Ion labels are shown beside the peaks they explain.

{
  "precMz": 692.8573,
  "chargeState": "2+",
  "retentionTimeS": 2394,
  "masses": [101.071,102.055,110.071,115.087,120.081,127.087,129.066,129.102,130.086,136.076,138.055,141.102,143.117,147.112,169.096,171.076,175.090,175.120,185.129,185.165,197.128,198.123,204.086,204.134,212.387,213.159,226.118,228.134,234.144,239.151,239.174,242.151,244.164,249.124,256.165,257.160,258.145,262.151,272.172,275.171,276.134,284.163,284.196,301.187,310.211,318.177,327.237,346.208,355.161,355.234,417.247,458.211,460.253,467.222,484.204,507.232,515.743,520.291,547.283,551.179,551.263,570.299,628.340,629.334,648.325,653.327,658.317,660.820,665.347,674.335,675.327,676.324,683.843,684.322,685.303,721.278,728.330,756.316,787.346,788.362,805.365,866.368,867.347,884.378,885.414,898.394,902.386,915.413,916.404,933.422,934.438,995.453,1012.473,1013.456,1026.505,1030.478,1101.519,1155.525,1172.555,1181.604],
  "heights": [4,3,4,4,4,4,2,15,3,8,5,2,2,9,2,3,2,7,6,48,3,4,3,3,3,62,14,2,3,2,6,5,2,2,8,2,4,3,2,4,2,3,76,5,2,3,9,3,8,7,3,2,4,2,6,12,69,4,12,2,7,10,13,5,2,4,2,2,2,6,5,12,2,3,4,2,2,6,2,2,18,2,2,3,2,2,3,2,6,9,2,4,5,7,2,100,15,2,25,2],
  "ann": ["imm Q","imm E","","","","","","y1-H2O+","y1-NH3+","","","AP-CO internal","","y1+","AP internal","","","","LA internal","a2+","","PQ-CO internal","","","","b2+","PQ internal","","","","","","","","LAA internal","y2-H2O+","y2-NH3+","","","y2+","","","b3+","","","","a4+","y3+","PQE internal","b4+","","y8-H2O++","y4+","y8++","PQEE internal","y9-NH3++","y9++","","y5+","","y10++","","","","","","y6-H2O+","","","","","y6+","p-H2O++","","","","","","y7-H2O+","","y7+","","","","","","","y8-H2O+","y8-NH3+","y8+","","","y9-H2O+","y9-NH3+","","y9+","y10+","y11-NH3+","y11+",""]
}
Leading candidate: VLAAPQEESNAQK
Confidence: 99%
Next best: n/a
Mods: none
Monoisotopic mass: 1383.6994 Da
Error: +0.5 ppm
Share of listed intensity explained: 76%
Bonds covered: 11 of 12
Measured neutral mass: 1383.700 Da

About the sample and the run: The sample under study is from Mus musculus. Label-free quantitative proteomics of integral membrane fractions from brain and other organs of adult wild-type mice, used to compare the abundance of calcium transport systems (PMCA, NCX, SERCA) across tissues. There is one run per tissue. Recorded for this sample: genotype: wild type; material: lung; extract: integral membrane fraction (carbonate-extracted); time: adult. Digestion enzyme: trypsin.